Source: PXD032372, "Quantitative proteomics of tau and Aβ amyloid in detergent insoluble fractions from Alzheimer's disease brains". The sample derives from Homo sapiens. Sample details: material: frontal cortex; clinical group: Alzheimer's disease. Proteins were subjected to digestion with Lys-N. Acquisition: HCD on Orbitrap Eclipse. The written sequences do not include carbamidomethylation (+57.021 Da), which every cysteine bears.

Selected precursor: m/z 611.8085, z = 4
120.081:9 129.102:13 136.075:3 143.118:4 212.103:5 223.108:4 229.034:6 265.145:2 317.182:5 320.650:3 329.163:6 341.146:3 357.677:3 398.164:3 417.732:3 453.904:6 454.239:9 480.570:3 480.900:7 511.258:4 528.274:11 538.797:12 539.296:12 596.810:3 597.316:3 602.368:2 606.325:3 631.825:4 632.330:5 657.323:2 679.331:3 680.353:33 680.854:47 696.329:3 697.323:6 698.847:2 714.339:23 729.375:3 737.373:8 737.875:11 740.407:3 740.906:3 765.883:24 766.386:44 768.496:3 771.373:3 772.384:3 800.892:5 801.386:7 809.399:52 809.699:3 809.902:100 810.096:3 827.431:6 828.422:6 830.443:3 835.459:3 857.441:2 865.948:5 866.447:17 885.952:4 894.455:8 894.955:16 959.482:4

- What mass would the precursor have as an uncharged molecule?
  The m/z less the proton mass (1.00728), all multiplied by 4, is 2443.205 Da.

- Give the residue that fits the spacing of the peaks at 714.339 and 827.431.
  That is a gap of 113.092, so it matches leucine or isoleucine (L/I) (residue mass 113.084).

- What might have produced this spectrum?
  * KTSPNEGLSGNPADLERREAVFG 99%

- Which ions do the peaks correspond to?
  y15++ iso1: 809.90
y15++: 809.40
y12++ iso1: 680.85
y14++ iso1: 766.39
y12++: 680.35
y14++: 765.88
b7: 714.34
y17++ iso1: 894.96
y9++ iso1: 539.30
y9++: 538.80
b5: 528.27
y13++ iso1: 737.88
y12+++ iso1: 454.24
Imm-F: 120.08
y17++: 894.46
y13++: 737.37
b7-NH3: 697.32
b8: 827.43
y12+++: 453.90
b6++: 329.16
y15-NH3++: 800.89
b3: 317.18
y11++ iso1: 632.33
y16++: 865.95
int. PN: 212.10
y17-NH3++: 885.95
b5-NH3: 511.26
y11++: 631.83
y2: 223.11
b7++: 357.68
b7-H2O: 696.33
int. PNE: 341.15
b6-NH3++: 320.65
int. PNEG: 398.16
y7++: 417.73
b6: 657.32
y16-NH3++: 857.44

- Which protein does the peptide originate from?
  Plasma membrane calcium-transporting ATPase 1 (ATP2B1, P20020), residues 64 to 86.